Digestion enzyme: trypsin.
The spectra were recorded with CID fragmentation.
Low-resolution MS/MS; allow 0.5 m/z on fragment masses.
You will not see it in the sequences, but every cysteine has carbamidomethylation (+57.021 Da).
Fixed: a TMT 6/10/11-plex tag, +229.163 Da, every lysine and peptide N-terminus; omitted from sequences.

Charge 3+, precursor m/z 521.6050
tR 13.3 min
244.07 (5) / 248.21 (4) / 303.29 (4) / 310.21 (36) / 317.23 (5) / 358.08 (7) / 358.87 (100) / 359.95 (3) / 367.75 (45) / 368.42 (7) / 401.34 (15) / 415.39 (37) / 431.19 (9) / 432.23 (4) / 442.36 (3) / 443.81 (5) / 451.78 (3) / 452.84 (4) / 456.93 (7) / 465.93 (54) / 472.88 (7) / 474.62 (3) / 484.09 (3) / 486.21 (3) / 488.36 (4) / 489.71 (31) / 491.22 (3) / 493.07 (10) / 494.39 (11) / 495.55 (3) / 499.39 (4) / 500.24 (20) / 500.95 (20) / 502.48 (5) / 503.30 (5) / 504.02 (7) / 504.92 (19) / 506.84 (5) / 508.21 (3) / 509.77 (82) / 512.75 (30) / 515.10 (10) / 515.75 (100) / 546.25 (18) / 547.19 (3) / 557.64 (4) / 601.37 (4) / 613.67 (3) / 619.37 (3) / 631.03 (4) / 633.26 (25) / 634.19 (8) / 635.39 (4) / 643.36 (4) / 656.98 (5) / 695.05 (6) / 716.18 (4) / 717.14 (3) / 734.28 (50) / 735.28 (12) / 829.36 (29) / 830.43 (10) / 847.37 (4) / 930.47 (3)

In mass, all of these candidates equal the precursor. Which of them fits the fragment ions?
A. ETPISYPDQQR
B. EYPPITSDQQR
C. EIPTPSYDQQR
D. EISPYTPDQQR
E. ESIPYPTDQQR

Answer: B
Ion types: b and y; matched: 7 for A, 14 for B, 4 for C, 6 for D and 5 for E.

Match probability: 99%
Assigned peaks: y3 (431.19) | y4 (546.25) | y5 (633.26) | y5(2+) (317.23) | y6 (734.28) | y6(2+) (367.75) | y7 (847.37) | y8(2+) (472.88) | b3 (619.37) | b3(2+) (310.21) | b5(2+) (415.39) | b6 (930.47) | b6(2+) (465.93) | b7(2+) (509.77) | b7-18(2+) (500.24) | b4(2+) or y6-18(2+) (358.87) | y9-17(2+) or y9-18(2+) (512.75) | b5 or y7-18 (829.36) | precursor-18(3+) (515.75) | y3 M+1 (432.23) | y4 M+1 (547.19) | y5 M+1 (634.19) | y6 M+1 (735.28)